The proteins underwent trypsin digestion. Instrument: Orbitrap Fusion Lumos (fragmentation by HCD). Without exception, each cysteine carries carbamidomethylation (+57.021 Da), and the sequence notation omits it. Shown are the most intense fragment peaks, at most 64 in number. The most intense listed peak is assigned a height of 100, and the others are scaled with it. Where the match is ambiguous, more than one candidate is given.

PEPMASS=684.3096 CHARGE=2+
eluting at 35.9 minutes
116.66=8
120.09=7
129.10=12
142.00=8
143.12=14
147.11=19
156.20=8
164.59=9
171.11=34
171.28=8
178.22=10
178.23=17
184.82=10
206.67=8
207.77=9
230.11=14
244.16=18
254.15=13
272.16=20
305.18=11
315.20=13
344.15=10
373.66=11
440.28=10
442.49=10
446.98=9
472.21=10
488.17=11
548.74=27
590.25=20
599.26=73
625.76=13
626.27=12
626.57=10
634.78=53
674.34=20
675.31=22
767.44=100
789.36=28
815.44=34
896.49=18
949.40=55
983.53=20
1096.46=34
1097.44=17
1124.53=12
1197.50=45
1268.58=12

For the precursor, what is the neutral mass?
1366.605 Da = 2 × (m/z − 1.00728).

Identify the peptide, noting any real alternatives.
VATFCDHMTSAK [very strong]

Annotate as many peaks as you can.
y10^2+ at 599.26; y8 at 949.40; y11^2+ at 634.78; y10 at 1197.50; y9 at 1096.46; b2 at 171.11; y7 at 789.36; y9^2+ at 548.74; p-18^2+ at 675.31; b3 at 272.16; y6 at 674.34; y10-18^2+ at 590.25; y1 at 147.11; a3 at 244.16; a2 at 143.12; b3-18 at 254.15; y11-18^2+ at 625.76; y1-18 at 129.10; y3 at 305.18

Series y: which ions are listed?
y1, y3, y6, y7, y8, y9, y10 and y11.

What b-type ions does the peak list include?
b2 and b3.